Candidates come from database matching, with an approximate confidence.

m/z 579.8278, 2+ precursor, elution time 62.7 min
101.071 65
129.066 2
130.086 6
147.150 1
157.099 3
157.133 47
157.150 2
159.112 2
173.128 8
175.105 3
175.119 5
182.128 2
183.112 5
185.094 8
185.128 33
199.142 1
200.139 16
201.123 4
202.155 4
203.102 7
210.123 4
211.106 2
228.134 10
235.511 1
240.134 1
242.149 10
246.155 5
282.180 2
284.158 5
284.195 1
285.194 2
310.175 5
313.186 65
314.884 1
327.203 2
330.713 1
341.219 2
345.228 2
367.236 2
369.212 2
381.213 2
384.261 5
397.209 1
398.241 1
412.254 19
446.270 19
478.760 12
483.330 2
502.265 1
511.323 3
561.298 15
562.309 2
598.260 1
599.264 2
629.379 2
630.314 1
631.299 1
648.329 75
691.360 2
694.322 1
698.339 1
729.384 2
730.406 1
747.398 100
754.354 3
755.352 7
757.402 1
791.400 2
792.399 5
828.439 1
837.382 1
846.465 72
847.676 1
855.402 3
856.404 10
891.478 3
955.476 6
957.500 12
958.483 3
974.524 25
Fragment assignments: 747.398 -> y7, 648.329 -> y6, 846.465 -> y8, 101.071 -> Imm-Q, 313.186 -> b3, 157.133 -> a2, 185.128 -> b2, 974.524 -> y9, 412.254 -> b4, 446.270 -> y4, 200.139 -> internal QV-CO, 561.298 -> y5, 957.500 -> y9-NH3, 478.760 -> y9-H2O++, 242.149 -> internal LQ, 228.134 -> internal QV, 173.128 -> internal TV-CO, 246.155 -> y2, 384.261 -> a4, 183.112 -> internal TV-H2O, 175.119 -> y1, 201.123 -> internal TV, 511.323 -> b5, 327.203 -> internal QVV, 729.384 -> y7-H2O, 345.228 -> y3, 285.194 -> a3, 483.330 -> a5, 341.219 -> internal LQV, 630.314 -> y6-H2O, 199.142 -> internal VV, 631.299 -> y6-NH3
Top candidate: ALQVVSDTVAR [high, 99%]
PTMs: none; Precursor mass error: +0.5 ppm; Share of listed intensity explained: 83%; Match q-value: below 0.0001; Order not shown by the fragments: A1-L2

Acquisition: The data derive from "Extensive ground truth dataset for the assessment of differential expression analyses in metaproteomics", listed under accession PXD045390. Peptides were generated by digestion with trypsin. Note that the data were acquired on Orbitrap Exploris 480 with HCD fragmentation.